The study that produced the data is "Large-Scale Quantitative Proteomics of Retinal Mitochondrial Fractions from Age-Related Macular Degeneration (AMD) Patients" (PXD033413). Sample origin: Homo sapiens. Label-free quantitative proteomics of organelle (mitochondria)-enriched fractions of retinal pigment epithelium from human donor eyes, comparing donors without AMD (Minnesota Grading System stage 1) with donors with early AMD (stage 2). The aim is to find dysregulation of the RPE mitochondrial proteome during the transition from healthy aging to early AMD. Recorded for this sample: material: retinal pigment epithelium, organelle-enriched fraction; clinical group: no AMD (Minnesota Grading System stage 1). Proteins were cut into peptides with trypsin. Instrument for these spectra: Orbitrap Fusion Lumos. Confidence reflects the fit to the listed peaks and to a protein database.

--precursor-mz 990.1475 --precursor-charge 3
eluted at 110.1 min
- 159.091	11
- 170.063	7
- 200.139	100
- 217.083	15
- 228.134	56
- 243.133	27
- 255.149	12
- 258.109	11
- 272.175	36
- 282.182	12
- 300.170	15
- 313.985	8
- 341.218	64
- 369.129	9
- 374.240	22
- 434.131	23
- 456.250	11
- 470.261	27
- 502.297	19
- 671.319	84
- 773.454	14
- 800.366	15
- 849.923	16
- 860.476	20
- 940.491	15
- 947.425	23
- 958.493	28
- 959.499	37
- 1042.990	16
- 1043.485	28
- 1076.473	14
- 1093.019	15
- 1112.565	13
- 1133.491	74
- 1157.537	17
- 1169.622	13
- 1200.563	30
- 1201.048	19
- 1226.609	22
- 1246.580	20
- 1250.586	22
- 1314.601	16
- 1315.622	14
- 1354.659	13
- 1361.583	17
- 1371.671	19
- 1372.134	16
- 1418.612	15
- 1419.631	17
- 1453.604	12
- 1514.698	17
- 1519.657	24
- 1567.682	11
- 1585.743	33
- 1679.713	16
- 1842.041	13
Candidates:
#1 NLLEVSEVEQELAC[Carbamidomethyl]QNDHSSALQNIK, probability 99%
Molecular formula: C123H202N36O47S; Monoisotopic mass: 2967.4244 Da; Precursor mass error: -1.2 ppm; Intensity explained: 50%; Bond coverage: 15 of 25; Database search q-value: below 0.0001; Protein: Vacuolar protein sorting-associated protein 45 (VPS45, Q9NRW7); Residues: 346-371; Species: Homo sapiens; Measured neutral mass: 2967.421 Da; Residues whose order the peaks leave open: N1-L2, S6-V8, E9-E11, D17-H18, S20-L22, N24-K26
Peak annotations: 374.240: y3, 502.297: y4, 773.454: y7, 860.476: y8, 1112.565: y10, 1226.609: y11, 1354.659: y12, 1514.698: y13, 1585.743: y14, 849.923: y15++, 1042.990: y18++, 1200.563: y21++, 1314.601: y23++, 228.134: b2, 341.218: b3, 470.261: b4, 1133.491: b20-NH3++, 200.139: a2, 217.083: int. SE, 243.133: int. LE, 258.109: int. EQ, 1043.485: y18++ M+1